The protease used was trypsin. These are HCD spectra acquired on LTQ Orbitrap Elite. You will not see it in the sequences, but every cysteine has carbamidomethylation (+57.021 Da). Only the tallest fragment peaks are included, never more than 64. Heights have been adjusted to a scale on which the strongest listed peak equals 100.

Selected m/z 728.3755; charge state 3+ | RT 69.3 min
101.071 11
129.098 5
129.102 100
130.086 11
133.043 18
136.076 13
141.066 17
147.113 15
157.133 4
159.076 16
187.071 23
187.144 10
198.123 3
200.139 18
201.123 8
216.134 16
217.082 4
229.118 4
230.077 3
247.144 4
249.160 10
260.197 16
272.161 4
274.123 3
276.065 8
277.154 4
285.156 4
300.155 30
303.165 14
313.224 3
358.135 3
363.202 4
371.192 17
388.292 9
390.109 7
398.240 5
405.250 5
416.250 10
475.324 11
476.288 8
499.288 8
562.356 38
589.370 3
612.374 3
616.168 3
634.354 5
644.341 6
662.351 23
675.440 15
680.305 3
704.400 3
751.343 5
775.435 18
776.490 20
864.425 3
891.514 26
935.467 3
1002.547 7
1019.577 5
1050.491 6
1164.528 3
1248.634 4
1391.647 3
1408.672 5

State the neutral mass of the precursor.
Evaluating 3 × (m/z − 1.00728) gives 2182.105 Da.

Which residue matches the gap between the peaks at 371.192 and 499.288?
The peaks are 128.096 apart, matching lysine (K) with residue mass 128.095.

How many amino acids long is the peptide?
A total of 19 residues.

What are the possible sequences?
ADLAKYICDNQDTISSKLK - almost certain

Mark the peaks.
147.113 y1, 260.197 y2, 388.292 y3, 475.324 y4, 562.356 y5, 675.440 y6, 776.490 y7, 891.514 y8, 1019.577 y9, 1248.634 y11, 1408.672 y12, 187.071 b2, 300.155 b3, 371.192 b4, 499.288 b5, 662.351 b6, 775.435 b7, 935.467 b8, 1050.491 b9, 1164.528 b10, 129.102 y1-H2O, 130.086 y1-NH3, 1002.547 y9-NH3, 1391.647 y12-NH3, 644.341 b6-H2O, 159.076 a2, 272.161 a3, 634.354 a6, 198.123 internal SK-H2O, 200.139 internal AK, 201.123 internal IS, 216.134 internal SK, 217.082 internal DT, 229.118 internal DL, 230.077 internal DN, 249.160 internal YI-CO, 274.123 internal IC, 276.065 internal CD, 277.154 internal YI, 285.156 internal SSK-H2O, 303.165 internal SSK, 313.224 internal LAK, 358.135 internal DNQ, 363.202 internal AKY, 390.109 internal CDN, 405.250 internal KYI, 416.250 internal ISSK, 476.288 internal LAKY, 101.071 imm. Q, 133.043 imm. C(cam), 136.076 imm. Y

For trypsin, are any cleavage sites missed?
2 found, after K5 and K17.

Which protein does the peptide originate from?
Albumin (ALB, P02769, Bos taurus), residues 281 to 299.

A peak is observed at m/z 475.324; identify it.
The ion at m/z 475.324 is y4, corresponding to the last 4 residues (SKLK), charge 1+.